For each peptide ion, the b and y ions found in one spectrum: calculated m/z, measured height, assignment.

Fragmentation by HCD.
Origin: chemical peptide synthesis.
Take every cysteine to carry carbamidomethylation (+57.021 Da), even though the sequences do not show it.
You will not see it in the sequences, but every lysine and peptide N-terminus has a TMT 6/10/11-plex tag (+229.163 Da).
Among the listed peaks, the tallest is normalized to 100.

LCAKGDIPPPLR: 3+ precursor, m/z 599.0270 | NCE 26
175.1190	25.0 = y1
343.2543	6.2 = b1
466.2936	6.2 = b4²⁺
482.3085	1.2 = y4
503.2849	2.5 = b2
552.3178	100.0 = b6²⁺
579.3613	18.8 = y5
608.8599	38.7 = b7²⁺
611.3795	1.2 = y9²⁺
646.8980	3.8 = y10²⁺
657.3862	8.8 = b8²⁺
692.4454	42.5 = y6
705.9126	2.5 = b9²⁺
726.9133	12.5 = y11²⁺
807.4723	1.2 = y7
810.9810	18.8 = b11²⁺
864.4938	2.5 = y8
1216.7124	3.8 = b7

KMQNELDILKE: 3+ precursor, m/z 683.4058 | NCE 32
148.0604	1.0 = y1
294.2177	4.0 = b1²⁺
359.7379	7.0 = b2²⁺
423.7672	13.0 = b3²⁺
480.7887	12.0 = b4²⁺
505.3183	23.0 = y2
545.3100	49.0 = b5²⁺
587.4281	4.0 = b1
601.8520	23.0 = b6²⁺
618.4024	26.0 = y3
659.3655	100.0 = b7²⁺
715.9075	23.0 = b8²⁺
731.4865	28.0 = y4
772.4495	9.0 = b9²⁺
846.5272	22.0 = b3
959.5975	10.0 = y6
1088.6400	3.0 = y7
1089.6127	3.0 = b5
1202.6830	3.0 = y8
1317.7236	2.0 = b7

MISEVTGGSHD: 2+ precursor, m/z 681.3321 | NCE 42
271.1037	60.0 = y2
358.1357	8.0 = y3
361.2107	61.0 = b1
472.1786	14.0 = y5
474.2948	36.0 = b2
561.3268	28.0 = b3
573.2263	13.0 = y6
690.3694	100.0 = b4
789.4378	34.0 = b5
890.4855	16.0 = b6
947.5070	11.0 = b7
1004.5284	14.0 = b8
1091.5604	6.0 = b9

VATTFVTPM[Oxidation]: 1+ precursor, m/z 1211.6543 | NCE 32
166.0532	2.0 = y1
263.1060	16.0 = y2
329.2386	22.0 = b1
364.1537	5.0 = y3
400.2757	22.0 = b2
501.3234	28.0 = b3
602.3711	52.0 = b4
749.4395	97.0 = b5
848.5079	100.0 = b6
949.5556	78.0 = b7

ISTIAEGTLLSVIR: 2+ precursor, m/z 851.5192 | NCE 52
175.1190	100.0 = y1
288.2030	13.0 = y2
343.2543	55.0 = b1
387.2714	6.0 = y3
430.2863	53.0 = b2
474.3035	10.0 = y4
531.3340	69.0 = b3
587.3875	5.0 = y5
644.4180	48.0 = b4
700.4716	5.0 = y6
715.4551	34.0 = b5
844.4977	14.0 = b6
858.5407	8.0 = y8
901.5192	16.0 = b7
1002.5669	10.0 = b8

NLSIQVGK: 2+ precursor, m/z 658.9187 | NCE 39
344.2131	100.0 = b1
376.2757	24.0 = y1
433.2972	73.0 = y2
457.2972	41.0 = b2
532.3656	35.0 = y3
544.3292	50.0 = b3
657.4133	21.0 = b4
660.4242	29.0 = y4
773.5082	13.0 = y5
785.4719	32.0 = b5
860.5403	24.0 = y6
884.5403	15.0 = b6
941.5618	4.0 = b7
973.6243	11.0 = y7

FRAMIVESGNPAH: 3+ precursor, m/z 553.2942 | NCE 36
156.0768	87.0 = y1
227.1139	4.0 = y2
267.1735	1.0 = b2²⁺
324.1666	9.0 = y3
368.2123	2.0 = b4²⁺
424.7543	4.0 = b5²⁺
474.2885	6.0 = b6²⁺
538.8098	13.0 = b7²⁺
582.3259	8.0 = b8²⁺
610.8366	36.0 = b9²⁺
667.8580	100.0 = b10²⁺
716.3845	8.0 = b11²⁺
751.9030	6.0 = b12²⁺
848.5014	2.0 = b5
947.5698	2.0 = b6
1076.6124	2.0 = b7
1220.6659	4.0 = b9
1334.7089	9.0 = b10